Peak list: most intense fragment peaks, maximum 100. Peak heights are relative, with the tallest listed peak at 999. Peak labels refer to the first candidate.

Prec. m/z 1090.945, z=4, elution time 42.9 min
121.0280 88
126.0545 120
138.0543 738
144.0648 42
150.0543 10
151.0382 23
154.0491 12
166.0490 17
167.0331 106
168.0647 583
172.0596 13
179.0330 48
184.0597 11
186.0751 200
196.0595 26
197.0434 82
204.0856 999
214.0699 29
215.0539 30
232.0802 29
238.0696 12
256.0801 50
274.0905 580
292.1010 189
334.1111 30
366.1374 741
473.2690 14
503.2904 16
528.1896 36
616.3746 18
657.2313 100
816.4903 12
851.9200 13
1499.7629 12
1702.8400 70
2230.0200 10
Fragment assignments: 138.0543 (HexNAc fragment oxonium), 144.0648 (HexNAc fragment oxonium), 168.0647 (HexNAc-2H2O oxonium), 186.0751 (HexNAc-H2O oxonium), 204.0856 (HexNAc oxonium), 274.0905 (NeuAc-H2O oxonium), 292.1010 (NeuAc oxonium), 366.1374 (HexHexNAc oxonium), 503.2904 (y4), 528.1896 (Hex2HexNAc oxonium), 616.3746 (y5), 657.2313 (HexHexNAcNeuAc oxonium), 816.4903 (y7), 851.9200 (Y1++), 1499.7629 (Y0), 1702.8400 (Y1), 2230.0200 (Y4)
Peptide: C(+57.02)VYN(+2861.00)FSILTVQR
Est. probability: 0.90
Alternative assignments: none
Molecular formula: C176H282N26O98S | Calculated mass: 4359.7603 Da | Bond coverage: 3 of 11 | Taxon: Equus caballus | Stretches of unproven order: C1-F5, S6-I7, T9-R12

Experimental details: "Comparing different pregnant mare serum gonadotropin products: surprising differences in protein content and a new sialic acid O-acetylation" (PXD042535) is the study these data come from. Sample: Equus caballus. Conditions of this sample: material: pregnant mare serum gonadotropin product; product: company A. The protein sample was treated with trypsin for digestion. MS instrument: Q Exactive.